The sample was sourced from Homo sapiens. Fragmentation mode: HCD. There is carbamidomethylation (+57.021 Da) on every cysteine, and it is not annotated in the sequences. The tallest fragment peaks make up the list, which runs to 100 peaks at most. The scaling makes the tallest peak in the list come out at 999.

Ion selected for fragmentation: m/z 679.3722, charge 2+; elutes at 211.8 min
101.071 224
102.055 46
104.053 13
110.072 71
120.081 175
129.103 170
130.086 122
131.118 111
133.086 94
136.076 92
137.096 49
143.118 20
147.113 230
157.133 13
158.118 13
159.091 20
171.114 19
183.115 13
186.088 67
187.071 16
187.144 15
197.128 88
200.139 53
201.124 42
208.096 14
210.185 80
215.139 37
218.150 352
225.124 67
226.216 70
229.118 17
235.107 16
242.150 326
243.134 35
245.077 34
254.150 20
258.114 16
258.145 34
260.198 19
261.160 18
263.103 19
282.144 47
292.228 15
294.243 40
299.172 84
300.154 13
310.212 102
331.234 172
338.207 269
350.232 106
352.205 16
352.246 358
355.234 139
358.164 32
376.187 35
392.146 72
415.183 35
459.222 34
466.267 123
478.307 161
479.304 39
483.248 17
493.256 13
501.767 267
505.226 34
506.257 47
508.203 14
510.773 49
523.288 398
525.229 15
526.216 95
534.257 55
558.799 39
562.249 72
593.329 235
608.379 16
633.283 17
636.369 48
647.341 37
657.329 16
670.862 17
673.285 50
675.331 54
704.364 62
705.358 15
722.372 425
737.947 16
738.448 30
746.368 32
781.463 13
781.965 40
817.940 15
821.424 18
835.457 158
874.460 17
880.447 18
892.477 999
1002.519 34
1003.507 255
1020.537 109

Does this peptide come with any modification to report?
Yes, the following: cyclisation to pyroglutamate on the N-terminus.

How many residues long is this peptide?
12 residues long.

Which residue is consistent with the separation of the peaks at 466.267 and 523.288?
Subtraction gives 57.021, which matches the residue mass of glycine (G) (57.021).

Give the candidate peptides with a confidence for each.
  (pyro)-QLLQGLEDFIAK - almost certain

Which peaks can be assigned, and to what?
101.07: imm Q
102.06: imm E
120.08: imm F
129.10: y1-H2O
130.09: y1-NH3
143.12: internal GL-CO
147.11: y1
171.11: internal GL
186.09: internal QG
197.13: a2
200.14: y2-H2O
201.12: y2-NH3
208.10: b2-NH3
215.14: internal LE-CO
218.15: y2
225.12: b2
235.11: internal DF-CO
242.15: internal LQ
243.13: internal LE
245.08: internal ED
261.16: internal FI
263.10: internal DF
282.14: internal GLE-H2O
299.17: internal LQG
300.15: internal GLE
310.21: a3
331.23: y3
338.21: b3
355.23: internal LLQ
376.19: internal DFI
392.15: internal EDF
415.18: internal GLED
466.27: b4
478.31: y4
501.77: y9-H2O++
505.23: internal LEDF
506.26: b5-NH3
510.77: y9++
523.29: b5
558.80: y10-NH3++
593.33: y5
608.38: a6
636.37: b6
670.86: p-NH3++
704.36: y6-H2O
722.37: y6
835.46: y7
874.46: y8-H2O
880.45: b8
892.48: y8
1002.52: y9-H2O
1003.51: y9-NH3
1020.54: y9

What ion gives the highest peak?
That's y8 at m/z 892.477, in other words the last 8 residues (GLEDFIAK), charge 1+.

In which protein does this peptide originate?
Cytochrome P450 2A6 (CYP2A6, P11509), residues 239 to 250.